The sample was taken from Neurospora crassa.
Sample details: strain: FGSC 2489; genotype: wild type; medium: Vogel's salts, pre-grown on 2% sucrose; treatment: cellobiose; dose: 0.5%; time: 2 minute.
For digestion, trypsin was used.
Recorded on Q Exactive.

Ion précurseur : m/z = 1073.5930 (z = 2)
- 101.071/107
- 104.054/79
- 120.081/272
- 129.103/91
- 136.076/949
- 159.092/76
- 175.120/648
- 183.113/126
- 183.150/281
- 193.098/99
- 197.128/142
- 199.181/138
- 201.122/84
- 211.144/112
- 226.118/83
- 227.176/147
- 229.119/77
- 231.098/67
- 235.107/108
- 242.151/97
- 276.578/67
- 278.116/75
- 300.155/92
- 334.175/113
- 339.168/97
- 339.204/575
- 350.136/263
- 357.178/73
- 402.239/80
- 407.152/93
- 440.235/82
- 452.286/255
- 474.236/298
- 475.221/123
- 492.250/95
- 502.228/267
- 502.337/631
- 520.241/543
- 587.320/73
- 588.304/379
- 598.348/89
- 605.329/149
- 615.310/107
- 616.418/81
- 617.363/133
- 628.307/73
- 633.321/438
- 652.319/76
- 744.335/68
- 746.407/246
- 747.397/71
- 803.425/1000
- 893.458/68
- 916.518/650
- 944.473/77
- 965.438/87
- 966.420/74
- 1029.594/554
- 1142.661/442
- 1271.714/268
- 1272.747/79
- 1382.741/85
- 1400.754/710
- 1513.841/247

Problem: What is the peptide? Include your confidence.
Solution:
- LGYADLIEEIIIGEDTLIR | highly likely

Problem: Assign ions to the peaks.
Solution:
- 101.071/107 ?
- 104.054/79 ?
- 120.081/272 ?
- 129.103/91 ?
- 136.076/949 imm. Y
- 159.092/76 ?
- 175.120/648 y1+
- 183.113/126 ?
- 183.150/281 ?
- 193.098/99 ?
- 197.128/142 ?
- 199.181/138 internal-LI-CO
- 201.122/84 internal-DL-CO
- 211.144/112 ?
- 226.118/83 ?
- 227.176/147 internal-LI
- 229.119/77 internal-DL
- 231.098/67 ?
- 235.107/108 internal-YA
- 242.151/97 ?
- 276.578/67 ?
- 278.116/75 ?
- 300.155/92 internal-ADL
- 334.175/113 b3+
- 339.168/97 ?
- 339.204/575 ?
- 350.136/263 internal-YAD
- 357.178/73 ?
- 402.239/80 ?
- 407.152/93 ?
- 440.235/82 ?
- 452.286/255 ?
- 474.236/298 ?
- 475.221/123 ?
- 492.250/95 ?
- 502.228/267 b5-H2O+
- 502.337/631 y4+
- 520.241/543 b5+
- 587.320/73 ?
- 588.304/379 ?
- 598.348/89 ?
- 605.329/149 a6+
- 615.310/107 b6-H2O+
- 616.418/81 ?
- 617.363/133 y5+
- 628.307/73 ?
- 633.321/438 b6+
- 652.319/76 ?
- 744.335/68 ?
- 746.407/246 b7+
- 747.397/71 ?
- 803.425/1000 y7+
- 893.458/68 ?
- 916.518/650 y8+
- 944.473/77 ?
- 965.438/87 ?
- 966.420/74 ?
- 1029.594/554 y9+
- 1142.661/442 y10+
- 1271.714/268 y11+
- 1272.747/79 ?
- 1382.741/85 b13-H2O+
- 1400.754/710 b13+
- 1513.841/247 y13+